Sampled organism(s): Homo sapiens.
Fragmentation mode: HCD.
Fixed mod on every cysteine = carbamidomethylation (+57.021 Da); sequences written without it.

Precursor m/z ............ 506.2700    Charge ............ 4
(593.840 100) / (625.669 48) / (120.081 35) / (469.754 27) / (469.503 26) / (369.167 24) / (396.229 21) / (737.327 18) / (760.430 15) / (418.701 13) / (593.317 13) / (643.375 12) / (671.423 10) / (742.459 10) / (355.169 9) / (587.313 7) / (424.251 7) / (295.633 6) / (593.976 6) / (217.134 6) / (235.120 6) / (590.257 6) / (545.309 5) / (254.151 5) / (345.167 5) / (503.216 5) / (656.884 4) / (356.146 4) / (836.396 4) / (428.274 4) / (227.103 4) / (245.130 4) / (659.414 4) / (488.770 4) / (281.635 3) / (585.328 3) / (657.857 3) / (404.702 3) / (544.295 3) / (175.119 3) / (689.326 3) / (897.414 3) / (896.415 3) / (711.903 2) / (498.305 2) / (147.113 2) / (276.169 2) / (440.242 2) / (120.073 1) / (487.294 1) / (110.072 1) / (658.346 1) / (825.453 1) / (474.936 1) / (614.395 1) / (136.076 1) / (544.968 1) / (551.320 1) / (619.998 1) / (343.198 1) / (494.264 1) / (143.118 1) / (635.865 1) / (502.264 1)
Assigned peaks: {"imm(H)": 110.072, "imm(F)": 120.081, "a2": 217.134, "internal PE": 227.103, "internal PH": 235.120, "b2": 245.130, "internal PEE": 356.146, "b6^2+": 369.167, "y10^3+": 396.229, "b7^2+": 418.701, "y7^2+": 424.251, "y16^4+": 469.503, "y16^4+ 13C": 469.754, "y12^3+": 474.936, "y8^2+": 488.770, "b4": 503.216, "y9^2+": 545.309, "y10-NH3^2+": 585.328, "internal PEEPH": 590.257, "y15^3+": 593.317, "y10^2+": 593.840, "y16^3+": 625.669, "y11^2+": 643.375, "internal PEEPHV": 689.326, "y12^2+": 711.903, "b6": 737.327, "y13^2+": 760.430, "b7": 836.396}
Candidate: FPEEPHVPLEQRRGFLA
How sure: almost certain
Close rivals: -
Mods: none; Formula: C93H140N26O25; Calculated monoisotopic mass: 2021.0483 Da; Precursor mass error: +1.3 ppm; Intensity explained: 78%; Organism: Homo sapiens; Order not shown by the fragments: Q11-A17